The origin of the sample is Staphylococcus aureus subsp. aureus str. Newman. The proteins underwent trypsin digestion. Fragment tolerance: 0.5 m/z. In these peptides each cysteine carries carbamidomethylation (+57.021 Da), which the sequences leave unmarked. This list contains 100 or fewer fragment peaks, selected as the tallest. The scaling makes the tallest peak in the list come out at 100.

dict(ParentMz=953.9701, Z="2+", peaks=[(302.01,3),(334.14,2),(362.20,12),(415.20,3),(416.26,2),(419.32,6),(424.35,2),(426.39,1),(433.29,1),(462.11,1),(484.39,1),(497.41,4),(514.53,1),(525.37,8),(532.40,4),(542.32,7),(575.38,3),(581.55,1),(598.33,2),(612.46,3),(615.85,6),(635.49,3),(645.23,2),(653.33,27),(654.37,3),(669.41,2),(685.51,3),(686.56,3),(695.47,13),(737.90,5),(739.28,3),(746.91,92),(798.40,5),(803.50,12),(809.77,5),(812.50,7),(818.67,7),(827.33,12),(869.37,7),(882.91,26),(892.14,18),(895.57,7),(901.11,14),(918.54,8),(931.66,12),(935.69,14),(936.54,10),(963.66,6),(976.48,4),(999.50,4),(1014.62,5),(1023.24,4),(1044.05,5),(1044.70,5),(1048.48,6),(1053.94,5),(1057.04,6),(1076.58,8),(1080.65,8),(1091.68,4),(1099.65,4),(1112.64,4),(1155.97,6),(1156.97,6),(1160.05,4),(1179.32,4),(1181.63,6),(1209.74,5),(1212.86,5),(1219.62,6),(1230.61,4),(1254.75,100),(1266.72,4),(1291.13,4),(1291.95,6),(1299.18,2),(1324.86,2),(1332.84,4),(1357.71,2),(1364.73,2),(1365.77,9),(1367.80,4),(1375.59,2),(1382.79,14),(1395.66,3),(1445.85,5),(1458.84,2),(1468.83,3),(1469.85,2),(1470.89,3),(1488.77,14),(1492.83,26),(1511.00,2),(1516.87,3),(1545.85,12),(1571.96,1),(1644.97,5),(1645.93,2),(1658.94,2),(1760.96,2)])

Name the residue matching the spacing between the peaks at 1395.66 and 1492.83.
The gap is 97.17, which matches proline (P), residue mass 97.05.

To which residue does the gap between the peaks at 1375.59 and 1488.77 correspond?
A difference of 113.18 is observed; it matches leucine or isoleucine (L/I), residue mass 113.08.

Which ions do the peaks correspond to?
y13(2+) 746.91, y13 1492.83, b13 1488.77, y5 695.47, y14(2+) 803.50, b7 827.33, y9 1080.65, y7 895.57, y3 419.32, b14 1644.97, y10 1209.74, y11 1266.72, b10 1099.65, y4 532.40, y12 1395.66, b3 415.20, b13-18 1470.89, b14 M+1 1645.93, b12-18 1357.71, b12 1375.59

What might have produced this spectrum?
DWIPEGEGQSLYIRPF - near certain

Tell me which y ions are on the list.
y3, y4, y5, y7, y9, y10, y11, y12, y13 and y14.

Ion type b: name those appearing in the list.
b3, b7, b10, b12, b13 and b14.